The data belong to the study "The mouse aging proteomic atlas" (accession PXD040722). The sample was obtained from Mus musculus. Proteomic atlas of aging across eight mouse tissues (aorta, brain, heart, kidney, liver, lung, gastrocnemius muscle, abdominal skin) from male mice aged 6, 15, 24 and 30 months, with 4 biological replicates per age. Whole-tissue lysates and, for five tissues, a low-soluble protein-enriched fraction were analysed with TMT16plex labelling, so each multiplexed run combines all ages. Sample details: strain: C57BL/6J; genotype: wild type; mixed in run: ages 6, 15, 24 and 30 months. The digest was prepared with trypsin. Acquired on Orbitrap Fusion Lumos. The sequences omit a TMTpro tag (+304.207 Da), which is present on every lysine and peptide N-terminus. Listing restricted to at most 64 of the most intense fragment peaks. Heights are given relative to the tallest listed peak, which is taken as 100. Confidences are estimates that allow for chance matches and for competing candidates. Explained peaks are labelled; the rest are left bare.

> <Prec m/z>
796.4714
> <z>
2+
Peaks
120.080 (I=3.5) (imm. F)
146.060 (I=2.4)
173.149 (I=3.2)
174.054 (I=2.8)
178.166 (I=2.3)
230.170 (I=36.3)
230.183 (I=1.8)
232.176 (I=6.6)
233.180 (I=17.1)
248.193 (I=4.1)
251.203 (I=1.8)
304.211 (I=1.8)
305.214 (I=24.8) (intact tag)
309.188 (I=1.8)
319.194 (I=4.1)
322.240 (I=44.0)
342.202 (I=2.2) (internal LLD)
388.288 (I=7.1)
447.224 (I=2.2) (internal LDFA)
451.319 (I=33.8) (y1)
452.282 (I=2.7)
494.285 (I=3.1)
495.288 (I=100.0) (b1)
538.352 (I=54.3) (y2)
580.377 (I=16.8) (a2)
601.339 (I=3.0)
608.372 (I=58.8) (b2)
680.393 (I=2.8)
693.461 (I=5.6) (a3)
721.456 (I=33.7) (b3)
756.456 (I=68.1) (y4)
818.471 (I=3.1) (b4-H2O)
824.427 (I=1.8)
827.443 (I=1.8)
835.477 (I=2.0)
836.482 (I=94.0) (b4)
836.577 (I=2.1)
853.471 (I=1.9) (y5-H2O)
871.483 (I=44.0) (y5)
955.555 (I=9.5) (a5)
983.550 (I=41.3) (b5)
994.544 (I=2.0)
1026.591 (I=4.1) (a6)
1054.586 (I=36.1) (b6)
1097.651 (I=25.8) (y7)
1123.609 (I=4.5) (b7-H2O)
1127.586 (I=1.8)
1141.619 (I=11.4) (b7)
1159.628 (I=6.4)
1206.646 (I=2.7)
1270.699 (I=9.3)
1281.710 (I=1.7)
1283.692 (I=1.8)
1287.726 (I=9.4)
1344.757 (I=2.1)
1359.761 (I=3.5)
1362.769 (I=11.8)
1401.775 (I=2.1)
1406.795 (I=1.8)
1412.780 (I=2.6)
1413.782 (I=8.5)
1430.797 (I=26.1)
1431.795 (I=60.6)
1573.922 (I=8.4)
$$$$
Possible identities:
1. W(+3.99)LLDFASK (confidence 0.90)
Calculated mass: 1590.9267 Da | Matched intensity: 68% | Bonds covered: 7 of 7 | Protein's organism: Mus musculus | Neutral mass: 1590.928 Da | Order taken from the database: none